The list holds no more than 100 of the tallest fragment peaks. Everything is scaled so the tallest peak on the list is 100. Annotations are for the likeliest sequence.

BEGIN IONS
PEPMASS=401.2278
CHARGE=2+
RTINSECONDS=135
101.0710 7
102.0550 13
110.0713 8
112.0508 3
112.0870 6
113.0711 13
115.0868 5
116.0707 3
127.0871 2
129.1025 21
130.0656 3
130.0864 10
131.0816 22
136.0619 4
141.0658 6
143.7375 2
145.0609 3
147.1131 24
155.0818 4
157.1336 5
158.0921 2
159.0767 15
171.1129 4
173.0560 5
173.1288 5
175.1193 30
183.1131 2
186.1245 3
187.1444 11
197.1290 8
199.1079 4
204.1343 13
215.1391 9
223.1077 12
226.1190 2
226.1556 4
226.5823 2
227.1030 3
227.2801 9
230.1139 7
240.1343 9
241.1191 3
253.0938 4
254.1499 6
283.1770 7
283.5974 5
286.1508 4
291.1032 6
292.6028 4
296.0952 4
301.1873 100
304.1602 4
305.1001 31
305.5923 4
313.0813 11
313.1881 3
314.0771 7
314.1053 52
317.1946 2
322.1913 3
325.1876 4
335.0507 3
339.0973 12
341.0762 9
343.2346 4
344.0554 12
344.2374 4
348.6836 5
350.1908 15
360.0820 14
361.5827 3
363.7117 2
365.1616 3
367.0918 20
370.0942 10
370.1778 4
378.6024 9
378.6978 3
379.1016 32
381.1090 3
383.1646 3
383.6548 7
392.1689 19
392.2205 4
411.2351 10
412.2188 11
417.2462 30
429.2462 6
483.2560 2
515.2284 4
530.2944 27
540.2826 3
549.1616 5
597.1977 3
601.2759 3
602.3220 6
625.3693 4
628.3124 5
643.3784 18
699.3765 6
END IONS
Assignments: 301.1873 = y3; 530.2944 = y5; 147.1131 = y1; 131.0816 = a2; 129.1025 = y1-H2O; 643.3784 = y6; 159.0767 = b2; 204.1343 = y2; 412.2188 = y4-NH3; 411.2351 = y4-H2O; 130.0864 = y1-NH3; 101.0710 = imm. Q; 283.1770 = y3-H2O; 141.0658 = b2-H2O; 429.2462 = y4; 254.1499 = b3-H2O; 625.3693 = y6-H2O; 392.2205 = precursor-H2O++; 186.1245 = y2-H2O; 313.1881 = y6-H2O++; 322.1913 = y6++; 363.7117 = y7-H2O++; 483.2560 = b5-H2O
Ranking:
#1 GTLTQPGK, probability 99%
Modified residues: none; Chemical formula: C34H60N10O12; Calculated mass: 800.4392 Da; Error: +2.3 ppm; Share of listed intensity explained: 35%; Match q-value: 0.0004; Measured neutral mass: 800.441 Da

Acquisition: Cleavage enzyme: trypsin. Ions fragmented via HCD.